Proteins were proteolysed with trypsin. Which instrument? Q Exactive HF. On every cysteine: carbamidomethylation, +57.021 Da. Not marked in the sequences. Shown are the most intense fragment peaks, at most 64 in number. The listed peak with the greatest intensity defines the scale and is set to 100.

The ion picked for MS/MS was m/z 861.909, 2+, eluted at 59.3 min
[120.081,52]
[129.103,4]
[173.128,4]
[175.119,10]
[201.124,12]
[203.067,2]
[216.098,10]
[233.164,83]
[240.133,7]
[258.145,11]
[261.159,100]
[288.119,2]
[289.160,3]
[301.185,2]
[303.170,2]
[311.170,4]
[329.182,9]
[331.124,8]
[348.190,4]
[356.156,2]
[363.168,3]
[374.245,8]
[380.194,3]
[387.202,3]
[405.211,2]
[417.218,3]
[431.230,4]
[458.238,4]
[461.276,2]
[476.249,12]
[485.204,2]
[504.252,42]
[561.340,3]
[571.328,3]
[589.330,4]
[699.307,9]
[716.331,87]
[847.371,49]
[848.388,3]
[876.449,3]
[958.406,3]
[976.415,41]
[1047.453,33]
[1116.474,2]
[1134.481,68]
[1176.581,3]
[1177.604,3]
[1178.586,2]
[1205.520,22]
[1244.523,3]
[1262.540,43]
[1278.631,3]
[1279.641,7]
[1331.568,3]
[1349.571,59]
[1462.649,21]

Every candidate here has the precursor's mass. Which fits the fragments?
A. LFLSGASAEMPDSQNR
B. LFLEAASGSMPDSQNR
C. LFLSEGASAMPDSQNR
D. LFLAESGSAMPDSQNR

Option A.

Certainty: 99%
Annotation:
120.081 Imm-F
173.128 internal LS-CO
175.119 y1
201.124 internal LS
203.067 internal DS
216.098 internal SQ
233.164 a2
240.133 internal LSG-H2O
258.145 internal LSG
261.159 b2
288.119 internal SAE
289.160 y2
329.182 internal LSGA
331.124 internal DSQ
348.190 internal FLS
374.245 b3
405.211 internal FLSG
417.218 y3
461.276 b4
504.252 y4
561.340 a6
571.328 b6-H2O
589.330 b6
699.307 y6-NH3
716.331 y6
847.371 y7
876.449 b9
958.406 y8-H2O
976.415 y8
1047.453 y9
1116.474 y10-H2O
1134.481 y10
1205.520 y11
1244.523 y12-H2O
1262.540 y12
1331.568 y13-H2O
1349.571 y13
1462.649 y14